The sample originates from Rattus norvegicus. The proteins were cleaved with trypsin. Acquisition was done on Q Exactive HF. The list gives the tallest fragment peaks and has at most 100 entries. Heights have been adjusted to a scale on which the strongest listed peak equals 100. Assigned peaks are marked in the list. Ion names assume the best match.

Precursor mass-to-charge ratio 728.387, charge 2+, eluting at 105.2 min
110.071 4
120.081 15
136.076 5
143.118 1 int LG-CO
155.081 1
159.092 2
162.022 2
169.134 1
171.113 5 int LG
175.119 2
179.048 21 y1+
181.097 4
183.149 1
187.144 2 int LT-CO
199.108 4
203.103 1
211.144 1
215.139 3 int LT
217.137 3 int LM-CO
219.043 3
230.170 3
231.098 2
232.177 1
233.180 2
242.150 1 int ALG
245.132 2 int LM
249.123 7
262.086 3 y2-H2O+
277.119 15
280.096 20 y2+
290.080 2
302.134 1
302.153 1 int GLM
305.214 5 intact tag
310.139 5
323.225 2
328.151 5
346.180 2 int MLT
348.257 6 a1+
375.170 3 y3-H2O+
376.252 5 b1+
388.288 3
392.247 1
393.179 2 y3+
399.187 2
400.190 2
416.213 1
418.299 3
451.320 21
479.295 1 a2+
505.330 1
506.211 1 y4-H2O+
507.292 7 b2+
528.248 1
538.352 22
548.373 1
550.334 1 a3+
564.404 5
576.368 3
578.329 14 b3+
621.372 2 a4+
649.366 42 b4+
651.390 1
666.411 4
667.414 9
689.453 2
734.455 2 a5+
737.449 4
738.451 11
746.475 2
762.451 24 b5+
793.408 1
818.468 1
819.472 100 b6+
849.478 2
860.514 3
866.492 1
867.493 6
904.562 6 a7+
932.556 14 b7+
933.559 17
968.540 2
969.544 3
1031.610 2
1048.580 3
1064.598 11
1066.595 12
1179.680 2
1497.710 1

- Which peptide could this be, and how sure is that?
  [TMTpro]-AMAALGLMLTC[Carbamidomethyl] - 99%